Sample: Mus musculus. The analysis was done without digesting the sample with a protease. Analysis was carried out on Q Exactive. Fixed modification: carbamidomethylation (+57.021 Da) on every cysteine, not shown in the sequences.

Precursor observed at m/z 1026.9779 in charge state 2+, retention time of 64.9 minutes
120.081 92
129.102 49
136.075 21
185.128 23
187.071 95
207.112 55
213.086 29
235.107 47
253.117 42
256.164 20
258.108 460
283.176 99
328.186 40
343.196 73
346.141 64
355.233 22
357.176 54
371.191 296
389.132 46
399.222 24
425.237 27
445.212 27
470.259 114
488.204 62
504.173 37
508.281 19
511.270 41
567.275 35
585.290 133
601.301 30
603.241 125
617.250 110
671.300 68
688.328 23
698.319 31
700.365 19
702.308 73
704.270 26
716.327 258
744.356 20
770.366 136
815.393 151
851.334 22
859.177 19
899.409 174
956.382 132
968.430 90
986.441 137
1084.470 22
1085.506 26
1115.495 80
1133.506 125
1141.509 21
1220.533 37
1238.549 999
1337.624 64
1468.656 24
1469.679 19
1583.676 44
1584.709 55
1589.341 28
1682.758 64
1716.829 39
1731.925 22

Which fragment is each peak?
mz,ion
120.08,F immonium
185.13,int(AI)
187.07,b2
235.11,y2-H2O
253.12,y2
256.16,int(AAI)
258.11,b3
283.18,int(PGK)
328.19,int(IVD)
343.20,a4
346.14,int(VDM)
355.23,int(AAIV)
371.19,b4
389.13,int(PMC)
399.22,int(AIVD)
445.21,int(VDMV)
470.26,b5
511.27,int(PGKPM)
567.28,b6-H2O
585.29,b6
671.30,int(PGKPMC)
688.33,a7
698.32,b7-H2O
704.27,int(PMCVES)
716.33,b7
815.39,b8
956.38,y8
1084.47,y9
1141.51,y10
1220.53,y11-H2O
1238.55,y11
1337.62,y12
1468.66,y13
1583.68,y14
1682.76,y15

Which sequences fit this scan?
DAAIVDMVPGKPMCVESFS
Estimated probability: 99%

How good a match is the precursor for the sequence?
Theory gives m/z 1026.9756; the error is then +2.3 ppm.

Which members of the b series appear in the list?
b2, b3, b4, b5, b6, b7 and b8.